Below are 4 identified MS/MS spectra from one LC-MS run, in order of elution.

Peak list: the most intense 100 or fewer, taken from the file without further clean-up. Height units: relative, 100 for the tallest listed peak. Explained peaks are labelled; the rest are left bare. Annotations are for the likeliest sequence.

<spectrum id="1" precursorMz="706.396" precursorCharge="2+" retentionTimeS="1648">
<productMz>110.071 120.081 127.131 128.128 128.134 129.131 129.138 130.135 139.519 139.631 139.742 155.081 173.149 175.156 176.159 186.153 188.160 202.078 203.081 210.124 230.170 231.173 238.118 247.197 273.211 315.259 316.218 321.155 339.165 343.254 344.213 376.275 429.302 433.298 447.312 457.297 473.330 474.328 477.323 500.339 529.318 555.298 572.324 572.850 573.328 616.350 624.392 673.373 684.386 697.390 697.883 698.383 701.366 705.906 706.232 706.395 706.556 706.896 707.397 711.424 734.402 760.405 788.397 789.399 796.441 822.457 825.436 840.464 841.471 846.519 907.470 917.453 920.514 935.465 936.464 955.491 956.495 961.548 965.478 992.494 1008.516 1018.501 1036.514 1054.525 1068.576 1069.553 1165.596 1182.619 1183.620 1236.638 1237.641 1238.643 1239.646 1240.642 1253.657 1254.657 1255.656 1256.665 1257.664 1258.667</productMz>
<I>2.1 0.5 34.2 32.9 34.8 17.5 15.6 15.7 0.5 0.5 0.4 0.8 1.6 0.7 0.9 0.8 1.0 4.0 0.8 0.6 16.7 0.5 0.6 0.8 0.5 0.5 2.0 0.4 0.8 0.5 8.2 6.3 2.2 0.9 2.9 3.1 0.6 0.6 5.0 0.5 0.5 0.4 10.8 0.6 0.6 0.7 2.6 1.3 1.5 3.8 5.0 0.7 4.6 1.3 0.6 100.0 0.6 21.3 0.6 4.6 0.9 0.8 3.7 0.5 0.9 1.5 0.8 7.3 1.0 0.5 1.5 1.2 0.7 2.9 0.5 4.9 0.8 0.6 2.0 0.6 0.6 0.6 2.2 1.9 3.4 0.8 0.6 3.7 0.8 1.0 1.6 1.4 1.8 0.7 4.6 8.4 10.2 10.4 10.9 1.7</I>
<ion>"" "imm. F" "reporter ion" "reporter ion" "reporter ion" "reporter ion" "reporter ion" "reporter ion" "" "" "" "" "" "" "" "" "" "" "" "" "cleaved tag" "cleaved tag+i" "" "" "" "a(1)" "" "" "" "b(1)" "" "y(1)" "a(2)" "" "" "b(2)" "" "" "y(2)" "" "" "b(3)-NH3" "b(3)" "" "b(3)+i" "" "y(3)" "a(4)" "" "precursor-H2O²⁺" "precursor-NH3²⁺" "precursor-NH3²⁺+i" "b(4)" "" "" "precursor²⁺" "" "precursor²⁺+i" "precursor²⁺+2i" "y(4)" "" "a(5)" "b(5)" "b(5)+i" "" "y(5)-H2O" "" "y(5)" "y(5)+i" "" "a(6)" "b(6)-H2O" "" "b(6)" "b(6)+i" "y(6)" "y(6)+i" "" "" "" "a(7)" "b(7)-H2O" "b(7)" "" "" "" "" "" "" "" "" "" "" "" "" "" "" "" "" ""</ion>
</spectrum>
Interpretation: (tmt)-INDESFTK(tmt)
Conf.: 99%
Calculated monoisotopic mass: 1410.7760 Da

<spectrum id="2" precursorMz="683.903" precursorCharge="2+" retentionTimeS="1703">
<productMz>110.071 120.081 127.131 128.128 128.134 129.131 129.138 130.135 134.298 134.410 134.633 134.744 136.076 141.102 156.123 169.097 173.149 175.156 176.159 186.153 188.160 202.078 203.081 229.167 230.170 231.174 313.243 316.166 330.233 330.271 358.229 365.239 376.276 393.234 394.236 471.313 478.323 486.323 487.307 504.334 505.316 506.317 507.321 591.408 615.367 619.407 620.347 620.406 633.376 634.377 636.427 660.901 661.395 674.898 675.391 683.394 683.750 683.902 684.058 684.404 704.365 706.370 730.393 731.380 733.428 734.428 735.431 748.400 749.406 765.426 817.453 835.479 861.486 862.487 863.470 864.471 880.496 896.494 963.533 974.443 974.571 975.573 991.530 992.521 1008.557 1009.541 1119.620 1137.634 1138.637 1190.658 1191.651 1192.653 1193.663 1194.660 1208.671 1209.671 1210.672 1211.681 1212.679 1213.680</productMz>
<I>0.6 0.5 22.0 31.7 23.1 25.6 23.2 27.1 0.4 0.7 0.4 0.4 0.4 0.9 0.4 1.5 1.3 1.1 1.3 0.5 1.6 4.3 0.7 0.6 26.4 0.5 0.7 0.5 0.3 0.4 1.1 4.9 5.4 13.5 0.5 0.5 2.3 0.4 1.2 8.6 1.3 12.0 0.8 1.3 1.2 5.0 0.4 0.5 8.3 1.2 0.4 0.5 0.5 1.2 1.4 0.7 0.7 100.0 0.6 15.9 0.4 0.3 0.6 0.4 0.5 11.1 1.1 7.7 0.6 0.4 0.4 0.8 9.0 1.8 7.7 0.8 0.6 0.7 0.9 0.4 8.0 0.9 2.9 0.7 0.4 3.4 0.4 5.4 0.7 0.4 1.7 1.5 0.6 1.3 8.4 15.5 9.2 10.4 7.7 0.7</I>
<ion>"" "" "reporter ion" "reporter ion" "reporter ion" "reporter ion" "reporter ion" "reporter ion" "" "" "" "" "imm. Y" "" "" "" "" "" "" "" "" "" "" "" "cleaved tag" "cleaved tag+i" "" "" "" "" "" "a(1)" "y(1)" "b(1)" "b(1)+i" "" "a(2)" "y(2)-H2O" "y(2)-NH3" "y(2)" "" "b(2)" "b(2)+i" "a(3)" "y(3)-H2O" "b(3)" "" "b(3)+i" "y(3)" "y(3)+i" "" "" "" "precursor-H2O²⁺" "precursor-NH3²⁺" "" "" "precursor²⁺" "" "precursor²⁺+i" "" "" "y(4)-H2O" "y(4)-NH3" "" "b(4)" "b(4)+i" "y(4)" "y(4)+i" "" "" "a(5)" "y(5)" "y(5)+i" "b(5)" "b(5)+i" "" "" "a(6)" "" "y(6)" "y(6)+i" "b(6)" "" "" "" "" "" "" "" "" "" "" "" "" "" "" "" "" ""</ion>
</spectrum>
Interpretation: (tmt)-YLIDEQK(tmt)
Conf.: 99%
Calculated monoisotopic mass: 1365.7910 Da

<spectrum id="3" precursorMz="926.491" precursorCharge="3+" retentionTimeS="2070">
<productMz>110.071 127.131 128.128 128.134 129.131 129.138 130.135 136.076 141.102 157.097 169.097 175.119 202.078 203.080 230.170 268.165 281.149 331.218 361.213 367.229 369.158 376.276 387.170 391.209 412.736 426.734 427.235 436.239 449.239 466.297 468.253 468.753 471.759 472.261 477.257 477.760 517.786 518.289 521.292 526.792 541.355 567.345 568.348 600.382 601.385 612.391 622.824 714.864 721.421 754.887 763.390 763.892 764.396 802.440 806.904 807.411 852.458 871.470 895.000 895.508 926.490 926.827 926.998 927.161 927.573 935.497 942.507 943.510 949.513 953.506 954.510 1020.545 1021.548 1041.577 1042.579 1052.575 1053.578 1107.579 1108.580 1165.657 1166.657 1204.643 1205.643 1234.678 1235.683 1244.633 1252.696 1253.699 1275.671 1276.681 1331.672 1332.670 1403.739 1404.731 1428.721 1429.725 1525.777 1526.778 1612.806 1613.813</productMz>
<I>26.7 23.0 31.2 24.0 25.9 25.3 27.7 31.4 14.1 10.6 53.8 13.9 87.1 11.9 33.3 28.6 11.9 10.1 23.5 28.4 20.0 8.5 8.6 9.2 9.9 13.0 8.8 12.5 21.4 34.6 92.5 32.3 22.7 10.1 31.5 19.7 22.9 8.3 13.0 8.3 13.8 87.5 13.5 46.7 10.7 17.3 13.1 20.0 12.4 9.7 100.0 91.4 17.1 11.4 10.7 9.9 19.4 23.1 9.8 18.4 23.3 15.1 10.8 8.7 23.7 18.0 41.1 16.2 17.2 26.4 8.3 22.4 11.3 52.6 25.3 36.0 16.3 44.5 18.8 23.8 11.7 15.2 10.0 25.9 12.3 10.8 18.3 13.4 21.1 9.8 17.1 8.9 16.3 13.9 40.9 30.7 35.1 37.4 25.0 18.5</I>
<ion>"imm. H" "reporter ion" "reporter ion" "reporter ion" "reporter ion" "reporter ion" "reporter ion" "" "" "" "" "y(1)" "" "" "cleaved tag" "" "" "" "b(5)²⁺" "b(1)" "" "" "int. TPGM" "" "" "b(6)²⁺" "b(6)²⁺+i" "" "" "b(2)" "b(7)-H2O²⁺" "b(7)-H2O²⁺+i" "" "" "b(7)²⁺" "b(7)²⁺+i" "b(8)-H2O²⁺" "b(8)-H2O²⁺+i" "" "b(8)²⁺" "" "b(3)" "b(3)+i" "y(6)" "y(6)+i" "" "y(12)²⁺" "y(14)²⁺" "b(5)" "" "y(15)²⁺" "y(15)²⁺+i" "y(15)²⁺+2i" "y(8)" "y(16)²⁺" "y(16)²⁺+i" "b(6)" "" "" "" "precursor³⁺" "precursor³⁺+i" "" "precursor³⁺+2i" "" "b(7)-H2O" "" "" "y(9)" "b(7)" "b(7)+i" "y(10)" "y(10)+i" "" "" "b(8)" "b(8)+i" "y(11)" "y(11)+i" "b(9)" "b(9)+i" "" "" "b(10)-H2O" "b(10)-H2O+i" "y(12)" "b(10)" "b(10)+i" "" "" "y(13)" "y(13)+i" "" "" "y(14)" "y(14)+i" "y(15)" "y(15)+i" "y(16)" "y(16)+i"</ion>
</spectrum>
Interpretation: (tmt)-HVTPGMTVISPPSHSAFSDAAGLLR
Conf.: 99%
Calculated monoisotopic mass: 2776.4533 Da

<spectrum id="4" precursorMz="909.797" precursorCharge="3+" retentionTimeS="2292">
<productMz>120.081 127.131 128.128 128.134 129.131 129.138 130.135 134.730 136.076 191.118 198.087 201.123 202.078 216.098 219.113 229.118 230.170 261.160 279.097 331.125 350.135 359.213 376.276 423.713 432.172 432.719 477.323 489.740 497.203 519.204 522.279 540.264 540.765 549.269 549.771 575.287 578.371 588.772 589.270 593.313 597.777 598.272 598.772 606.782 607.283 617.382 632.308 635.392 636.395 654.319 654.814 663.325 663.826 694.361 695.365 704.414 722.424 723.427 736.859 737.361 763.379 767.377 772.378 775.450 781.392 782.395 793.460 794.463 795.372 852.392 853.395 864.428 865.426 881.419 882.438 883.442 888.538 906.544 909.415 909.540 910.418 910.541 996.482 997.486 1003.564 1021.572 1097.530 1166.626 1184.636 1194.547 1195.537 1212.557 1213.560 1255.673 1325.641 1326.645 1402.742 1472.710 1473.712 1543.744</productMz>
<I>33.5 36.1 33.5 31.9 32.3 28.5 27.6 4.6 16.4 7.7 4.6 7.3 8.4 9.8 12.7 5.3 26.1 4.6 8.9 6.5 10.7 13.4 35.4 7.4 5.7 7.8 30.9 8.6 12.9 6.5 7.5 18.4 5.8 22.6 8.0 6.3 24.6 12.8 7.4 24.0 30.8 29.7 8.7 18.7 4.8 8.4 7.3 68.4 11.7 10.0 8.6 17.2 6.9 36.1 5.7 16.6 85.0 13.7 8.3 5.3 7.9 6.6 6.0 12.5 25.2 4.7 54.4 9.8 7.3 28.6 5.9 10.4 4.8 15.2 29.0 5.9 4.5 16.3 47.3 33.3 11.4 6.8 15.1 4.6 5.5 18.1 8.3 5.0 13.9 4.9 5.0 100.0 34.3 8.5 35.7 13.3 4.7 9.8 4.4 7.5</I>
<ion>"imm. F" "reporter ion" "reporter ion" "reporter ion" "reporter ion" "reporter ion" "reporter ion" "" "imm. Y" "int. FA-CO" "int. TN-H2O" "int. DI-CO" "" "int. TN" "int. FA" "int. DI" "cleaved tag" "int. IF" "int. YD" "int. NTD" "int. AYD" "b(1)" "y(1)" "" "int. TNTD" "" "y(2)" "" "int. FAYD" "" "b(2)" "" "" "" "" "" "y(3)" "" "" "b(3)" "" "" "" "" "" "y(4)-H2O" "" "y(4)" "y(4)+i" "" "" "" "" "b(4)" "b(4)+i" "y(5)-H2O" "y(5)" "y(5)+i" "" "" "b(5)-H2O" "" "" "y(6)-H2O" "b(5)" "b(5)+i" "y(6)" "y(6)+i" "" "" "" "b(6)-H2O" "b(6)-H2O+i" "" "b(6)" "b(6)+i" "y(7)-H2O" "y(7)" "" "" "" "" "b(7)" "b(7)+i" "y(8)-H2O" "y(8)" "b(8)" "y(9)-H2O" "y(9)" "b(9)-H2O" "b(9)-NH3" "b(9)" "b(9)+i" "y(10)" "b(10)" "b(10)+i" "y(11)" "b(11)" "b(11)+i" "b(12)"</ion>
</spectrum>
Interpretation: (tmt)-EYATSTNTDIFAYDLASGTTK(tmt)
Conf.: 99%
Calculated monoisotopic mass: 2726.3693 Da

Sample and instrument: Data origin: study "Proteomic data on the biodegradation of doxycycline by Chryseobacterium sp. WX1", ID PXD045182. Taxon: Chryseobacterium sp. P567. Sample details: strain: WX1; material: cells; time: 24 h; medium: doxycycline degradation medium. Enzyme: trypsin. Instrument: Orbitrap Exploris 480 (fragmentation by HCD).